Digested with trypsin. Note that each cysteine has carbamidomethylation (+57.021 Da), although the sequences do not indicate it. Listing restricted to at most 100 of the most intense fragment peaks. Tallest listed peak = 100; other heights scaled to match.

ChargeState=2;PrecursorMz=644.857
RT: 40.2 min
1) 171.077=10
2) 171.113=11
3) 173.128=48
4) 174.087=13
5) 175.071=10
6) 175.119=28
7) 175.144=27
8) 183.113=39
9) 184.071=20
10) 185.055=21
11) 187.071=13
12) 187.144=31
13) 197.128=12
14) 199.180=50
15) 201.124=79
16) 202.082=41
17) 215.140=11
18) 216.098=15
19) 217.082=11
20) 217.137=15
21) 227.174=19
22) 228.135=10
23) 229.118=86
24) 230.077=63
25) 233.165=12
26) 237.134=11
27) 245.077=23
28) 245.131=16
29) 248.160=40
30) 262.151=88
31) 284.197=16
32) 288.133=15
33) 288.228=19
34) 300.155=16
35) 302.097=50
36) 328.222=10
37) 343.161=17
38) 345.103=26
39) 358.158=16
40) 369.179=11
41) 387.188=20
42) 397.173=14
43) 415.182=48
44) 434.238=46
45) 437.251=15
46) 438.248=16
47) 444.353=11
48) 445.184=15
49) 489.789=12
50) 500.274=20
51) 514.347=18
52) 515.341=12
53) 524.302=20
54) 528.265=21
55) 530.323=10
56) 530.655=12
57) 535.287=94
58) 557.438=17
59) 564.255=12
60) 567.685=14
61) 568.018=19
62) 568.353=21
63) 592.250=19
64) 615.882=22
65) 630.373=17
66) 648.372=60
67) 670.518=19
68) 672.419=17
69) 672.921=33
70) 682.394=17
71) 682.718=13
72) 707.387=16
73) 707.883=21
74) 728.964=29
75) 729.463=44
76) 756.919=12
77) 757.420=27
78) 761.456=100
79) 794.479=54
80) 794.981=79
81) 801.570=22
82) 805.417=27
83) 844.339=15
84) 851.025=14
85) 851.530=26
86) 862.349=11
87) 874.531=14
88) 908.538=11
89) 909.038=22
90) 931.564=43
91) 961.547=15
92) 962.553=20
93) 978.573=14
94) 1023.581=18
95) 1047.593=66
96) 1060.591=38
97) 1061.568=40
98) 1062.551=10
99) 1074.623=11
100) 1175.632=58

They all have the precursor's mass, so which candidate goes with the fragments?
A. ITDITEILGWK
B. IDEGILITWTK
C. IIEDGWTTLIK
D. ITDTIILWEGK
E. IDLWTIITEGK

B

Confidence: high
Peak assignments: a(2) (201.124); b(2) (229.118); y(2) (248.160); int. GIL (284.197); int. EGI (300.155); int. DEG (302.097); int. LIT (328.222); b(3) (358.158); a(4) (387.188); b(4)-18 (397.173); b(4) (415.182); y(3) (434.238); a(5) (500.274); b(5) (528.265); y(4) (535.287); y(5) (648.372); y(6) (761.456); y(7) (874.531); y(8) (931.564); y(10) (1175.632)